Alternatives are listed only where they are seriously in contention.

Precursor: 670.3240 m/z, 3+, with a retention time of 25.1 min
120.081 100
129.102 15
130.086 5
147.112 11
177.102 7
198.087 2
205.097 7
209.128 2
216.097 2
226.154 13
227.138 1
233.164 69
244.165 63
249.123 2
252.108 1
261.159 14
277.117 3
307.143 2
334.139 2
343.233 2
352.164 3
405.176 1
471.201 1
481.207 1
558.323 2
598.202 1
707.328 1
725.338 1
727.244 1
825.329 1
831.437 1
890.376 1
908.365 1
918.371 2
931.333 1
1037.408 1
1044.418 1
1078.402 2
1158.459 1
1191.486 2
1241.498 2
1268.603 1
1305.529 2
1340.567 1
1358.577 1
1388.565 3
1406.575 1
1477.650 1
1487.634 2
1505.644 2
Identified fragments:
120.081 → imm. F
233.164 → a_2
244.165 → y_2
129.102 → y_1-H2O
261.159 → b_2
226.154 → y_2-H2O
147.112 → y_1
205.097 → internal FG
177.102 → internal FG-CO
130.086 → y_1-NH3
352.164 → internal FGF
277.117 → internal FE
334.139 → internal GFE
343.233 → y_3
558.323 → y_5
249.123 → internal FE-CO
198.087 → internal NT-H2O
216.097 → internal NT
831.437 → y_7
481.207 → internal FGFE
405.176 → internal GFEA
252.108 → internal NH
227.138 → y_2-NH3
1268.603 → y_11
ID: FIFGFEADNHC(cam)INTVPK, 90%
Mods: carbamidomethylation on C11
Monoisotopic mass: 2007.9513 Da
Precursor mass error: -0.6 ppm
Backbone bonds with an ion: 7 of 16
Source protein: Nitrite oxidoreductase subunit A (narG, Q1PZD8)
Location: 1083-1099
Observed mass: 2007.950 Da

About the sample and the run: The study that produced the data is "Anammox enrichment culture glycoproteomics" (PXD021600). Organisms in this study: Candidatus Kuenenia stuttgartensis and Candidatus Brocadia sapporoensis. Sample details: material: enrichment culture biomass. Proteins were cut into peptides with trypsin. MS2 spectra: HCD, acquired on Q Exactive.